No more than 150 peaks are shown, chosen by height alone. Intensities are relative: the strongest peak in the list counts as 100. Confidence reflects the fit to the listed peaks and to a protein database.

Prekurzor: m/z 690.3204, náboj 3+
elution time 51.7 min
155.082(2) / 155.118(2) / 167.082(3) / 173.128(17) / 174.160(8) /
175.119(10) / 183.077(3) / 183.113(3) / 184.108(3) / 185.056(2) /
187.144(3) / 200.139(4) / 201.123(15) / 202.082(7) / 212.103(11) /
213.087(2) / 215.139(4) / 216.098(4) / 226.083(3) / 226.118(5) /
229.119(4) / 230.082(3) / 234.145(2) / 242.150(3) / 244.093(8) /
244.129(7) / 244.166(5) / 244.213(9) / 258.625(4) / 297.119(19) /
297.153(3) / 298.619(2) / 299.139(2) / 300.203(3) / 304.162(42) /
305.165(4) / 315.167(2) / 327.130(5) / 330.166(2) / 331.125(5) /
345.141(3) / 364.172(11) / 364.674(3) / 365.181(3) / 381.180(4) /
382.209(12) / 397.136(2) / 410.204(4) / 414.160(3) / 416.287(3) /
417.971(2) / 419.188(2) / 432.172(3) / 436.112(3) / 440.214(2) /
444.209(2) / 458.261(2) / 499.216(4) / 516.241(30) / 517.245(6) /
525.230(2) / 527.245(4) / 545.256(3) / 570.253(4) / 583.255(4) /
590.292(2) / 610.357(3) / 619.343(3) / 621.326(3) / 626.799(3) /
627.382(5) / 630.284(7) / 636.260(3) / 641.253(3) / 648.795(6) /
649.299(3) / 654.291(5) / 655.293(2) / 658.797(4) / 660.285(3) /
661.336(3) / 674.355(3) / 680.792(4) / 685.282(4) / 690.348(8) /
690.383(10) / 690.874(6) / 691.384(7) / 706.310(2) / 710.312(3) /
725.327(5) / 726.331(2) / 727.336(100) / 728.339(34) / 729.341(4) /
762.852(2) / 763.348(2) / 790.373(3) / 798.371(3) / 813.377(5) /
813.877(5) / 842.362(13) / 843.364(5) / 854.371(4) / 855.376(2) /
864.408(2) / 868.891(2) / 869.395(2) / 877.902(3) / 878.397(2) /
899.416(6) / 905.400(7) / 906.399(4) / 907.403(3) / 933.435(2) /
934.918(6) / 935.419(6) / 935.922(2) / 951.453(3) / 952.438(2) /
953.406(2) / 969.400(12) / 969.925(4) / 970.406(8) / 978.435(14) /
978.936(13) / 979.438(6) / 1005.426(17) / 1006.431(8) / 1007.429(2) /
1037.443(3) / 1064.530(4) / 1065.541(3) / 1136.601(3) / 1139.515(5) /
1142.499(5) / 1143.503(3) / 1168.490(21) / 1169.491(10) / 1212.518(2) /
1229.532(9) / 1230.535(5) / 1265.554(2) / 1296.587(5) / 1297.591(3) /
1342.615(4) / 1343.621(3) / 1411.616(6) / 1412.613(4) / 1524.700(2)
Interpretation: ISNETLDKYYDPNPDER
Confidence: 99%
Modified residues: none
Elemental formula: C89H133N23O34
Bonds covered: 16 of 16
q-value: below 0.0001
From protein: Vacuolar proton pump subunit B (EHI_189850, A0A8U0WP39)
Location: 472-488
Protein's organism: Entamoeba histolytica
Precursor neutral mass: 2067.939 Da
Stretches of unproven order: none
Annotation:
173.128 a2
175.119 y1
183.113 b2-18
184.108 int(PN-28)
187.144 int(TL-28)
201.123 b2
202.082 int(SN)
212.103 int(PN)
213.087 int(DP)
215.139 int(TL)
216.098 int(NE-28)
226.083 int(NE-18)
229.119 int(LD)
244.093 int(NE)
244.129 int(DK)
258.625 y4^2+
297.153 b3-18
304.162 y2
305.165 y2 13C
315.167 b3
327.130 int(DPN)
330.166 int(TLD)
331.125 int(SNE)
345.141 int(NET)
364.172 y6^2+
364.674 y6^2+ 13C
419.188 y3
432.172 int(SNET)
444.209 b4
458.261 int(TLDK)
499.216 y4-17
516.241 y4
517.245 y4 13C
527.245 b5-18
545.256 b5
570.253 int(DKYY)
630.284 y5
648.795 y10^2+
649.299 y10^2+ 13C
706.310 y11^2+
710.312 y6-17
727.336 y6
728.339 y6 13C
729.341 y6 13C2
762.852 y12^2+
763.348 y12^2+ 13C
813.377 y13^2+
813.877 y13^2+ 13C
842.362 y7
843.364 y7 13C
868.891 y14-18^2+
869.395 y14-18^2+ 13C
877.902 y14^2+
878.397 y14^2+ 13C
934.918 y15^2+
935.419 y15^2+ 13C
935.922 y15^2+ 13C2
969.925 y16-17^2+
978.435 y16^2+
978.936 y16^2+ 13C
979.438 y16^2+ 13C2
1005.426 y8
1006.431 y8 13C
1007.429 y8 13C2
1064.530 b9
1065.541 b9 13C
1168.490 y9
1169.491 y9 13C
1296.587 y10
1297.591 y10 13C
1342.615 b11
1343.621 b11 13C
1411.616 y11
1412.613 y11 13C
1524.700 y12

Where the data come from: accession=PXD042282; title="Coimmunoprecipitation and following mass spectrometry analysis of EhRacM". Taxon: Entamoeba histolytica HM-1:IMSS. Sample conditions: strain: HM-1:IMSS; material: trophozoites; genotype: HA-EhRacM overexpression; treatment: DSP crosslinking; medium: BIS medium; extract: anti-HA co-immunoprecipitation eluate. Cleavage enzyme: trypsin. The mass spectrometer was Orbitrap Fusion Lumos.